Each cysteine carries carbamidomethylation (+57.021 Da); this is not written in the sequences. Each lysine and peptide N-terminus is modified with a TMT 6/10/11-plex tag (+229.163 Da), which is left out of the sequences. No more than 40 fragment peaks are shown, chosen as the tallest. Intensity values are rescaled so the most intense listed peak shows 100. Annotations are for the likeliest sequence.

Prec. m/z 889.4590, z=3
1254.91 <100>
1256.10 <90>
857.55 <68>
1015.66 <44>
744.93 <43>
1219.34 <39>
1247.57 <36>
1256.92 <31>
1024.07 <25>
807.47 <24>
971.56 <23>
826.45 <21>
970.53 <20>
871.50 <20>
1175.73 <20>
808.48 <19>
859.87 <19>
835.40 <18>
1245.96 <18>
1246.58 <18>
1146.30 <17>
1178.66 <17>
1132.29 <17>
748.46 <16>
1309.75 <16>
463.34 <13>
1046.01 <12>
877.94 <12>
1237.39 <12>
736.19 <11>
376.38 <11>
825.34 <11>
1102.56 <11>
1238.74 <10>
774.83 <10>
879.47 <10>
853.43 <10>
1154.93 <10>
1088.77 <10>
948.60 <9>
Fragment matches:
376.38 → y1+
463.34 → y2+
1015.66 → y7+
744.93 → y10++
859.87 → y12++
1024.07 → y15++
1088.77 → y16++
1132.29 → y17++
1175.73 → y18++
748.46 → b5+
835.40 → b6+
948.60 → b7+
1178.66 → b9+
1309.75 → b10+
826.45 → b12++
1046.01 → b16++
1102.56 → b17++
1146.30 → b18++
736.19 → y10-H2O++
807.47 → a6+
Proposed sequence: SSSEQSLTEMWRPNNNLSK
Match probability: 99%
Modifications: only the fixed ones; Elemental formula: C107[13C]8H186N30[15N]2O38S; Measured neutral mass: 2665.355 Da; Residues whose order the peaks leave open: T8-E9, W11-R12, P13-N16

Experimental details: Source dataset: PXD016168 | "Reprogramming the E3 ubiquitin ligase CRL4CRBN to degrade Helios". The specimen is from Homo sapiens. Sample details: run type: fraction series; strain: Jurkat; material: cells; health: T-cell acute lymphoblastic leukemia cell line; time: 4 hours; tmt channels: vehicle (DMSO) x3, ALV1 1 µM, ALV2 1 µM; fraction: 17. Enzyme used for proteolysis: trypsin. Tandem mass spectra were obtained on Orbitrap Fusion Lumos by means of CID fragmentation. Fragments were measured at unit resolution, so match them within 0.5 m/z.